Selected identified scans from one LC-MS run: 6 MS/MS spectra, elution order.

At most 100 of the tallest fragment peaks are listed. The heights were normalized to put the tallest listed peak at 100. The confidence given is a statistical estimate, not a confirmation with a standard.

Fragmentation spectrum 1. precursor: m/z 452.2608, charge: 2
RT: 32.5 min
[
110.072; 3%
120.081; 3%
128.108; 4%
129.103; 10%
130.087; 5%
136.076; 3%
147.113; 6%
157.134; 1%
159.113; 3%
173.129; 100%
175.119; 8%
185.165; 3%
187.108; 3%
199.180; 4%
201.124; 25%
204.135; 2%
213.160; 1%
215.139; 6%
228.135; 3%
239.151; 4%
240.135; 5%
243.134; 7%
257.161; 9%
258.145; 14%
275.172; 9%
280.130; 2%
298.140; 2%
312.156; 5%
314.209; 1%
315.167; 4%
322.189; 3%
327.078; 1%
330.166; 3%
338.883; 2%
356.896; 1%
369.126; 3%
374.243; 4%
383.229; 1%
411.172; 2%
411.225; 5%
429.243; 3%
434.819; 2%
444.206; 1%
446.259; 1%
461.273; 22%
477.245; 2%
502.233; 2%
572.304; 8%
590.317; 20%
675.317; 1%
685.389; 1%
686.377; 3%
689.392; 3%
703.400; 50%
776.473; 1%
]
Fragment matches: y1-H2O 129.103, y1-NH3 130.087, y1 147.113, int(SV-CO) 159.113, a2 173.129, int(SV) 187.108, b2 201.124, int(LE-CO) 215.139, int(VQ) 228.135, int(LE) 243.134, y2-H2O 257.161, y2-NH3 258.145, y2 275.172, int(LES-H2O) 312.156, b3 314.209, int(SVQ) 315.167, int(LES) 330.166, y3 374.243, y4 461.273, y5-H2O 572.304, y5 590.317, y6-H2O 685.389, y6-NH3 686.377, y6 703.400
Proposed peptides:
* SLLESVQK | near certain, 99%
Molecular formula: C39H70N10O14 | Order not fixed by the main ion series: S1-L2

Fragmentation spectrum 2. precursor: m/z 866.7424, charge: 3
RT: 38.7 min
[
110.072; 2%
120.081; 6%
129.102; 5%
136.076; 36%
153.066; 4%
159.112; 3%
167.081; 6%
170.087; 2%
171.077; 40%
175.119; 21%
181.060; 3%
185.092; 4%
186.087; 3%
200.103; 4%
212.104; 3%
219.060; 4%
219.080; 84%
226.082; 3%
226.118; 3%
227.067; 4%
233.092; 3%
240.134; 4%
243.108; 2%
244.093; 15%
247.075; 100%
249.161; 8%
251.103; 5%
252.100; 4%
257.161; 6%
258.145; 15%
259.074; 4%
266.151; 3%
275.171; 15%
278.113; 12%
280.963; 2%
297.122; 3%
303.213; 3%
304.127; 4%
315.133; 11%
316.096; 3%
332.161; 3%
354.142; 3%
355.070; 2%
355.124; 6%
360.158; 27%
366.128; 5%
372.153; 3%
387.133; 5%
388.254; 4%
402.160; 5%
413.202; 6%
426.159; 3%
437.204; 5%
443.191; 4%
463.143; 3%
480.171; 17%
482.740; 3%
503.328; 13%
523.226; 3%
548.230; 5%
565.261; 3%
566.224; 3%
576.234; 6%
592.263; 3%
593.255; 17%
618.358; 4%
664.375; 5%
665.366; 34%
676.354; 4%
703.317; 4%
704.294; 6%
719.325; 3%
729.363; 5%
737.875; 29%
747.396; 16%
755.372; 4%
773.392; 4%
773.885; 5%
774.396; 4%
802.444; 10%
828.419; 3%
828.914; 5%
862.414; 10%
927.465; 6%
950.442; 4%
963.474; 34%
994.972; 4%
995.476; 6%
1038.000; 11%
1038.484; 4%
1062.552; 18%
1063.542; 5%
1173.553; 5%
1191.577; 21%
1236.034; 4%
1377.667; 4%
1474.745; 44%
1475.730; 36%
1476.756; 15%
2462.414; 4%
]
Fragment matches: imm Y 136.076, int(PS-H2O) 167.081, y1 175.119, int(PS) 185.092, int(AQ) 200.103, a2 219.080, int(YS-H2O) 233.092, int(QD) 244.093, b2 247.075, int(YS) 251.103, y2 303.213, a3 332.161, b3 360.158, int(QDQ) 372.153, int(SAQD) 402.160, int(PSVE) 413.202, int(AQDQ) 443.191, y4 503.328, b4 523.226, y5 618.358, y13-NH3 2+ 729.363, y13 2+ 737.875, y6 747.396, y14 2+ 773.392, y15-H2O 2+ 828.419, y15-NH3 2+ 828.914, y7 862.414, y17-NH3 2+ 950.442, y8 963.474, y19 2+ 1038.000, y9 1062.552, y10-H2O 1173.553, y10 1191.577, y12 1377.667, y13 1474.745
Proposed peptides:
* DMLYSAQDQAPSVEVTDEDTVKR with an M+1 precursor | very likely, 90%
Molecular formula: C108H173N29O43S | Order not fixed by the main ion series: D1-M2, S5-Q9, S12-V13, T20-V21

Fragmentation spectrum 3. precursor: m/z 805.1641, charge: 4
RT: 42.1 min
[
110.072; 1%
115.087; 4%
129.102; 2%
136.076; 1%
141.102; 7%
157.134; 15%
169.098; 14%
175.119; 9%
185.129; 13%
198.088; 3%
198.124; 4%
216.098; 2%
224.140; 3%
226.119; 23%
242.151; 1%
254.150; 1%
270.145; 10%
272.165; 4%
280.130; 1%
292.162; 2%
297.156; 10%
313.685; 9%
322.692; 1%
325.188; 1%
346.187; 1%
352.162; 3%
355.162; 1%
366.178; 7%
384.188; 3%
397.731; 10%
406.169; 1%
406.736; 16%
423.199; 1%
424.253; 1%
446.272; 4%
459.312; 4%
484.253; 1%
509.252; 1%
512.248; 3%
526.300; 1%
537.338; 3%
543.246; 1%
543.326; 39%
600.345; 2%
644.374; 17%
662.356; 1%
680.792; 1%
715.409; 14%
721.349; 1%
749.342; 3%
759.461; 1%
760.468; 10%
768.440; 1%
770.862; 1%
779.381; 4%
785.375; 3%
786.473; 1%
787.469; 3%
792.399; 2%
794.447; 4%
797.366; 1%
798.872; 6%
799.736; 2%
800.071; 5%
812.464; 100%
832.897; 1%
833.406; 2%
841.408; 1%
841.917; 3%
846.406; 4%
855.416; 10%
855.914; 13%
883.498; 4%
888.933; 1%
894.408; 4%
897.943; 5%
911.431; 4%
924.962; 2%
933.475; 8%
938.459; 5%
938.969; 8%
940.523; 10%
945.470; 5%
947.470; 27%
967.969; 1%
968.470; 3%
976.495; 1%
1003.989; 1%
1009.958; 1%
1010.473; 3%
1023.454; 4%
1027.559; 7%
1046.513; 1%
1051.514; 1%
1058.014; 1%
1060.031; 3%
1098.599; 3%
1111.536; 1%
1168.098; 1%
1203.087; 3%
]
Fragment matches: imm H 110.072, int(AP-CO) 141.102, a2 157.134, int(AP) 169.098, y1 175.119, b2 185.129, int(ASG-H2O) 198.088, int(PQ-CO) 198.124, int(ASG) 216.098, int(PQ) 226.119, int(PGV) 254.150, int(PAT) 270.145, y5 2+ 272.165, int(PQA) 297.156, y6-H2O 2+ 313.685, y6 2+ 322.692, int(VPQ) 325.188, int(PQAS) 384.188, y8-H2O 2+ 397.731, y8 2+ 406.736, y4 446.272, int(PQASGA) 512.248, y5-NH3 526.300, b6-H2O 537.338, y5 543.326, y6 644.374, y14 2+ 662.356, y7 715.409, b15 2+ 792.399, y8-H2O 794.447, y8 812.464, y9 883.498, b18-H2O 2+ 888.933, b18 2+ 897.943, b19-H2O 2+ 938.459, b19-NH3 2+ 938.969, y10 940.523, b19 2+ 947.470, y11 1027.559, b21-NH3 2+ 1051.514, b21 2+ 1060.031, y12 1098.599, b25 2+ 1203.087
Proposed peptides:
* ALLGTVNGGPQHWHDGPGVPQASGAPATPSALR with an M+1 precursor | very likely, 90%
Molecular formula: C141H218N44O43 | Order not fixed by the main ion series: A1-L2, L3-D15, G16-G18, P20-Q21, S30-L32

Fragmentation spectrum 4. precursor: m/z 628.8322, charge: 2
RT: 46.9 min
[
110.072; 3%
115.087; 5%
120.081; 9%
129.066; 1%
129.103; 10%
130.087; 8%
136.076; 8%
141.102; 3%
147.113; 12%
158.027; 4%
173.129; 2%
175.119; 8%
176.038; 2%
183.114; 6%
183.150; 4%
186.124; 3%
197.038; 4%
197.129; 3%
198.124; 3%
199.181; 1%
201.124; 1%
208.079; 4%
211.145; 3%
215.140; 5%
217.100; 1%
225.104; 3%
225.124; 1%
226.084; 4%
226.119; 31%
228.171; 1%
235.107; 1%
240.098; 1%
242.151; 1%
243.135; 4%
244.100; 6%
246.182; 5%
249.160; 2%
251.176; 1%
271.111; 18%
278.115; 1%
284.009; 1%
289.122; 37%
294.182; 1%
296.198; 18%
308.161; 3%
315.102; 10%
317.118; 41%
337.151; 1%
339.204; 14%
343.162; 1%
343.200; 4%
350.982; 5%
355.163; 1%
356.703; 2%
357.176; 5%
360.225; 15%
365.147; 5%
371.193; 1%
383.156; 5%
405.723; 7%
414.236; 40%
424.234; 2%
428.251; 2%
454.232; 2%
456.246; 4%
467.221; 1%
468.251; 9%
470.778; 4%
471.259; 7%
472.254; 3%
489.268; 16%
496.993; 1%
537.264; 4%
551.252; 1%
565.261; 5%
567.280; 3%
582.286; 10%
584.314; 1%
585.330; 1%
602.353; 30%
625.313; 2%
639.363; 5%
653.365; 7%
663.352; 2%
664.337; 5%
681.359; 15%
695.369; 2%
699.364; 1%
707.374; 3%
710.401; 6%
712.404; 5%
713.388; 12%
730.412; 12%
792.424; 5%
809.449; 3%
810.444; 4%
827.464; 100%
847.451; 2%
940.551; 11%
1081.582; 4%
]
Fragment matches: a1 129.103, y1-NH3 130.087, y1 147.113, int(LP-CO) 183.150, int(PQ-CO) 198.124, int(LP) 211.145, int(IE-CO) 215.140, int(IE-H2O) 225.124, int(PQ) 226.119, y2-H2O 228.171, int(QI) 242.151, int(IE) 243.135, y2 246.182, int(LPQ) 339.204, int(ENV) 343.162, y3-NH3 343.200, y6-H2O 2+ 356.703, int(IEN) 357.176, y3 360.225, int(QIE) 371.193, y7-NH3 2+ 405.723, y7 2+ 414.236, int(IENV) 456.246, y8 2+ 470.778, y4-H2O 471.259, y4 489.268, int(PQIEN) 582.286, y5-NH3 585.330, y5 602.353, int(PQIENV) 681.359, y6-H2O 712.404, y6-NH3 713.388, y6 730.412, y7-H2O 809.449, y7-NH3 810.444, y7 827.464, y8 940.551
Proposed peptides:
* (carb)-LC(cam)LPQIENVK | very likely, 90%
Molecular formula: C54H93N15O17S | Order not fixed by the main ion series: L1-C2

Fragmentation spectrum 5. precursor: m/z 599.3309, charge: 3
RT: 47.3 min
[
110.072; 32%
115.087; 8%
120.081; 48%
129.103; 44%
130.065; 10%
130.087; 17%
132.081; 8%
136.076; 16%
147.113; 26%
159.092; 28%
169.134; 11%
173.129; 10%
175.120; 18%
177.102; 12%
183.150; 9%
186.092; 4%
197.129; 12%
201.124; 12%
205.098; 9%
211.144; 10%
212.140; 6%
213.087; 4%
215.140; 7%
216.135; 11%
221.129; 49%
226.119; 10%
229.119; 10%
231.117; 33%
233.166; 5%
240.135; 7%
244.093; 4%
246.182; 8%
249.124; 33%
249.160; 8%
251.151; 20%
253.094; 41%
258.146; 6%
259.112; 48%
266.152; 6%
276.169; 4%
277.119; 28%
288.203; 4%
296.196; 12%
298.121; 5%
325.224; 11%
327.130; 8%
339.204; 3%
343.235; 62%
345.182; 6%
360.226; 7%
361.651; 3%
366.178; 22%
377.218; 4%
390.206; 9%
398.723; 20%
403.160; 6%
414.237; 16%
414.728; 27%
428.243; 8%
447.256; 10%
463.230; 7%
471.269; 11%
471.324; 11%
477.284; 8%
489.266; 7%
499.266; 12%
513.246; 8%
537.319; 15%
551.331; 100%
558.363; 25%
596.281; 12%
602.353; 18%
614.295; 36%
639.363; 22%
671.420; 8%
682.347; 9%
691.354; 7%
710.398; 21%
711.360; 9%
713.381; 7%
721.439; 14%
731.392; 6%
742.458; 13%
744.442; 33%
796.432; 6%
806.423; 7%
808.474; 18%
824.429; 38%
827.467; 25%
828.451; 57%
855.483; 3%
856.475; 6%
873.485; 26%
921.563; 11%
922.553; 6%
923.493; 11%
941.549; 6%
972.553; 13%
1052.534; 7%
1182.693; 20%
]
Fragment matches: imm H 110.072, imm F 120.081, y1-H2O 129.103, y1-NH3 130.087, y1 147.113, imm W 159.092, a2 221.129, y2 246.182, b2 249.124, y3-H2O 325.224, y3 343.235, int(LHD) 366.178, int(EWS) 403.160, y7-H2O 2+ 428.243, int(LHDP) 463.230, a4 471.269, b4 499.266, int(FLHD) 513.246, y5 558.363, b5-H2O 596.281, b5 614.295, y6 744.442, a7 796.432, b7-H2O 806.423, b7 824.429, y7 873.485, b8 923.493, y8 972.553, b9 1052.534, y10 1182.693
Proposed peptides:
* TFLHDPLVEWSKPVK | near certain, 99%
Molecular formula: C86H130N20O22 | Order not fixed by the main ion series: T1-F2, L3-H4, P6-L7, S11-K12

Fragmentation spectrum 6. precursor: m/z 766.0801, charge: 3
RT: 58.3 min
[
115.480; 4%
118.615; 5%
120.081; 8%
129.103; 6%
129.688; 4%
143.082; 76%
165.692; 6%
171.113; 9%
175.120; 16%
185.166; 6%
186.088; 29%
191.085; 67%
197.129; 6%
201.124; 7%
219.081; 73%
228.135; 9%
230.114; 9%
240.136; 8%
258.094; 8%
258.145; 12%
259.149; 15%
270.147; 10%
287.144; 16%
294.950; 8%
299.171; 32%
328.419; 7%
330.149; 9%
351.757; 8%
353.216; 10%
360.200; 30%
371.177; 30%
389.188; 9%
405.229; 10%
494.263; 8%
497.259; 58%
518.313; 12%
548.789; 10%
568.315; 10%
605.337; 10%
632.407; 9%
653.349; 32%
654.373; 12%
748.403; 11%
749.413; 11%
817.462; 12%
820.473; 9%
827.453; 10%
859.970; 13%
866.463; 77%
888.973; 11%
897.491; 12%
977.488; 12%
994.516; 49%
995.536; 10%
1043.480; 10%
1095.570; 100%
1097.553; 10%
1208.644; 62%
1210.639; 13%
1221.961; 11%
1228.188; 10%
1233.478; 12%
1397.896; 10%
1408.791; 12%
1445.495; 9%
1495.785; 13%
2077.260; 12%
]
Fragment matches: int(LG) 171.113, y1 175.120, int(GQ) 186.088, a2 191.085, int(LS) 201.124, b2 219.081, int(QV) 228.135, int(TQ) 230.114, int(LGQ) 299.171, y3 360.200, b4-H2O 371.177, b4 389.188, y4 497.259, y6 653.349, y12 2+ 654.373, y14 2+ 748.403, y16-H2O 2+ 859.970, y8 866.463, y17-NH3 2+ 888.973, y17 2+ 897.491, y9-NH3 977.488, y9 994.516, b20-NH3 2+ 995.536, y10 1095.570, y11 1208.644, y13 1408.791, y14 1495.785
Proposed peptides:
* SMLGLGQLSTVITQVNGVHANR with an M+1 precursor | very likely, 90%
Molecular formula: C97H167N31O31S | Order not fixed by the main ion series: S1-M2, L3-G4, G6-L8, V15-N16, G17-V18, A20-N21

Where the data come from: Organism: Homo sapiens. Digestion enzyme: trypsin. MS/MS fragmentation: HCD.